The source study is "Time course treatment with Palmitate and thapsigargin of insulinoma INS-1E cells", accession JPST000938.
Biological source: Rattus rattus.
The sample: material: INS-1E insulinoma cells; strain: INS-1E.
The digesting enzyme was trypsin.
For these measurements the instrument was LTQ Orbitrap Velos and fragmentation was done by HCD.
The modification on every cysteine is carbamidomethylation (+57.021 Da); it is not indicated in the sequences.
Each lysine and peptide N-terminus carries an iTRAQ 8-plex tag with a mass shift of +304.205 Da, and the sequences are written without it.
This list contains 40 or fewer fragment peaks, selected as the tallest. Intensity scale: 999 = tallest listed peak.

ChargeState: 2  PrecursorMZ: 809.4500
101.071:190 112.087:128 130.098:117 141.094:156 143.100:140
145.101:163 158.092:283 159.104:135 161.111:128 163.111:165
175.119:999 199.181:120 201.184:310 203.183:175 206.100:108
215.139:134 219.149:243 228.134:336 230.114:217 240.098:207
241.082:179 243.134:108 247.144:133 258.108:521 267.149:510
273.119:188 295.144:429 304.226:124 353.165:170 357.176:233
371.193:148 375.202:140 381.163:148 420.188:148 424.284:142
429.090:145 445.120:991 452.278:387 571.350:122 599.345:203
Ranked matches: {"FFVQEIIFDR": "probable"}
Theoretical neutral mass: 1616.8869 Da; Precursor error: -0.9 ppm; Bond coverage: 3 of 9; Source protein: Condensin-2 complex subunit D3 (Ncapd3, A0A140UHX3); Position in protein: 448-457; Stretches of unproven order: V3-D9
Fragment ions:
mz,ion
101.071,immonium Q
112.087,immonium R-NH3
158.092,y1-NH3
175.119,y1
273.119,y2-NH3
357.176,int VQE
371.193,int QEI
375.202,int FVQ
420.188,y3-NH3
424.284,a1
452.278,b1
571.350,a2
599.345,b2